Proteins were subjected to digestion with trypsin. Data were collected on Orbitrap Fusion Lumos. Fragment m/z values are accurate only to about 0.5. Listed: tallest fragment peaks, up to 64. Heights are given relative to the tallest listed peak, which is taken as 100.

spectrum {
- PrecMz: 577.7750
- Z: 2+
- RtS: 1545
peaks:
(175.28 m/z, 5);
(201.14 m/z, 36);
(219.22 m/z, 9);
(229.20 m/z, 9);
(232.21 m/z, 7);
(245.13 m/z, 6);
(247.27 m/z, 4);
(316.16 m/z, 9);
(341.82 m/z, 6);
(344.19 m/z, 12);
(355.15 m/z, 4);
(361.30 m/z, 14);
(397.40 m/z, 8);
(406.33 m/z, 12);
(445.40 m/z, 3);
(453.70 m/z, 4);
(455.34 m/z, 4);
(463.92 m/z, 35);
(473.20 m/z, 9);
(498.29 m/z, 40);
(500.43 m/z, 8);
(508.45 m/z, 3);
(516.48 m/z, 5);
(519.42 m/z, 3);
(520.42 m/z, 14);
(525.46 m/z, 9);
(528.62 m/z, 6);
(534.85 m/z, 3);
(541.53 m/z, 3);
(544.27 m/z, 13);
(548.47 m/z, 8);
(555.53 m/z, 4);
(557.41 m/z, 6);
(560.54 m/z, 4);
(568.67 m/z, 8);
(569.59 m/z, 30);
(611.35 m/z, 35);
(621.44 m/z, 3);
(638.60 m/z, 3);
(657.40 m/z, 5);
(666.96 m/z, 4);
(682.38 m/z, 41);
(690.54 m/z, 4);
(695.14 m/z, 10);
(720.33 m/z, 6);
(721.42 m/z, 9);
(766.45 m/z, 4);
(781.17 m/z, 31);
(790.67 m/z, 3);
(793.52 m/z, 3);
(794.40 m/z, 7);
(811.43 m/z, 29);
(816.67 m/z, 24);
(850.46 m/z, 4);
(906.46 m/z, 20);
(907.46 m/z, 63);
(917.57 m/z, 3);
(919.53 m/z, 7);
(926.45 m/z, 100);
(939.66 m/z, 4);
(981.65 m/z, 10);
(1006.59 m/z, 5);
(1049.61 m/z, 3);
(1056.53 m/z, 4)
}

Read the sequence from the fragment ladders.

Charge 2+ and m/z 577.7750 put the neutral mass of the precursor at 1153.535 Da.

In the y series, reading runs from the C-terminus and begins at water plus a proton (19.018):
y1 175.28: +156.26 = R
y2 232.21: +56.93 = G
y3 361.30: +129.09 = E
y4 498.29: +136.99 = H
y5 611.35: +113.06 = L/I
y6 682.38: +71.03 = A
y7 811.43: +129.05 = E
y8 926.45: +115.02 = D
Taking the last y ion from MH+ leaves 228.09 = possibly D + L/I, or E + V, or M + P, or N + N

With a proton (1.007) as the starting point, the b ladder from the N-terminus reads:
b2 229.20: +228.19 = possibly D + L/I, or E + V, or M + P, or N + N
b3 344.19: +114.99 = D
b4 473.20: +129.01 = E
b5 544.27: +71.07 = A
b6 657.40: +113.13 = L/I

These steps get as far as <228.19>DEALHEGR, leaving the gaps open. L stands for leucine or isoleucine, which have the same mass.

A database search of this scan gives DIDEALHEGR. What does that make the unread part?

- DI: calculated 228.111, observed 228.19
Total: 1153.536 Da calculated, 1153.535 Da from the precursor.

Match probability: 0.99
Fragment assignments: 175.28 y_1; 201.14 a_2; 229.20 b_2; 232.21 y_2; 316.16 a_3; 341.82 y_6²⁺; 344.19 b_3; 361.30 y_3; 406.33 y_7²⁺; 463.92 y_8²⁺; 473.20 b_4; 498.29 y_4; 520.42 y_9²⁺; 544.27 b_5; 568.67 precursor-H2O²⁺; 611.35 y_5; 657.40 b_6; 682.38 y_6; 766.45 a_7; 793.52 y_7-H2O; 811.43 y_7; 906.46 b_8-NH3; 926.45 y_8